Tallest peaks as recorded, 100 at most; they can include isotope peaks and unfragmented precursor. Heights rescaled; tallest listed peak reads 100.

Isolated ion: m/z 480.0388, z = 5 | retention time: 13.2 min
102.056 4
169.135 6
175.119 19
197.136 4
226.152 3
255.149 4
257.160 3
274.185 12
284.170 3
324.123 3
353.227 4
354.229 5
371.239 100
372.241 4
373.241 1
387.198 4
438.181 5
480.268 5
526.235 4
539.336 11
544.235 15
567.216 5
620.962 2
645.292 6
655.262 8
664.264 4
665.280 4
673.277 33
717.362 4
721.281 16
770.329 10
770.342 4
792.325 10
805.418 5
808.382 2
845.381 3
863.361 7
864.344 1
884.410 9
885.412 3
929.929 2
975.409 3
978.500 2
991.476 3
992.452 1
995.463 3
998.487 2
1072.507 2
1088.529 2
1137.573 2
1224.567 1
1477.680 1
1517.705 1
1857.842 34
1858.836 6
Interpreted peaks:
175.12  y1
274.19  y2
371.24  y3
539.34  y5
991.48  y19^2
544.24  b4
673.28  b5
770.33  b6
995.46  b8
1137.57  b10
1477.68  b14
1857.84  b17
257.16  y2-NH3
353.23  y3-H2O
1088.53  y10-NH3
805.42  y16-NH3^2
526.24  b4-H2O
655.26  b5-H2O
102.06  a1
387.20  a3
664.26  int(PEGHQD)
372.24  y3 iso1
1858.84  b17 iso1
Shortlist:
1) EREEEPPKAAGPEGHQDPAPVR	90%
Elemental formula: C101H158N32O36; Mass error: +2.5 ppm; Cleavages seen: 11 of 21; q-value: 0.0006; From protein: Gap junction alpha-3 protein (GJA3, P41987); Protein positions: 108-129; Observed mass: 2395.158 Da; Residues the ladder does not order: E1-E3, P7-K8, G11-G14, H15-D17, P18-A19

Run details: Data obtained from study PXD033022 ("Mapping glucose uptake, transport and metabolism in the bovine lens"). Derived from Bos taurus. Lens regions micro-dissected, homogenised, SDS-PAGE; 53 kDa band excised, in-gel trypsin digestion; nano C18 LC-MS/MS on TripleTOF, data-dependent acquisition, ProteinPilot search against bovine UniProt. Proteins were digested with trypsin. Spectrometer: TripleTOF 5600.